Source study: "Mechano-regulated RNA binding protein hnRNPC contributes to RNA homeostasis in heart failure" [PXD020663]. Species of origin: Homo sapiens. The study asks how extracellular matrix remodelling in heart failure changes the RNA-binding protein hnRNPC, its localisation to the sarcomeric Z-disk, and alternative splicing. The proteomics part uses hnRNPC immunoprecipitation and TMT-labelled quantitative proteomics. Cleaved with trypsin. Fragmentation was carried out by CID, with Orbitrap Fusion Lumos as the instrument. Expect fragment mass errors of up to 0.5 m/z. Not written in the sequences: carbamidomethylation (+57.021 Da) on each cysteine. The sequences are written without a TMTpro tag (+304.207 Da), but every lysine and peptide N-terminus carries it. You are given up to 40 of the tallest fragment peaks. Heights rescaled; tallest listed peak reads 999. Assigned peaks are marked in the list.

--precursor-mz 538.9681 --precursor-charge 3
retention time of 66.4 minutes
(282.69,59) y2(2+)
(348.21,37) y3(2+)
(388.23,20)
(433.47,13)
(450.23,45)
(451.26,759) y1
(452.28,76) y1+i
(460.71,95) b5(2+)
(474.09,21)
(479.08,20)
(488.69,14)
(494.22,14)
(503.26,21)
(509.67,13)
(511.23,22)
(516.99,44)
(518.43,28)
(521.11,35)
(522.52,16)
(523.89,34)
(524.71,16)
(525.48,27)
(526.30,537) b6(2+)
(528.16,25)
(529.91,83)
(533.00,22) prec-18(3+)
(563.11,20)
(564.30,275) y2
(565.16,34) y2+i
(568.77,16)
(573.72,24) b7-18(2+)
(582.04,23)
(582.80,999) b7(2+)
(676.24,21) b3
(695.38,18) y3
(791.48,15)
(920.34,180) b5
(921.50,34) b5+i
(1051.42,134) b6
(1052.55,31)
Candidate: EEIDEMIK
Reliability: 0.99
Not ruled out: none in contention
Modified residues: only the fixed ones
Elemental formula: C58[13C]14H121N11[15N]4O23S
Calculated monoisotopic mass: 1613.8832 Da
Bond coverage: 4 of 7
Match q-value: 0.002
Source protein: Myosin regulatory light chain 2, ventricular/cardiac muscle isoform (MYL2, P10916)
Position in protein: 64-71
Observed mass: 1613.882 Da
Order not shown by the fragments: E1-I3, D4-E5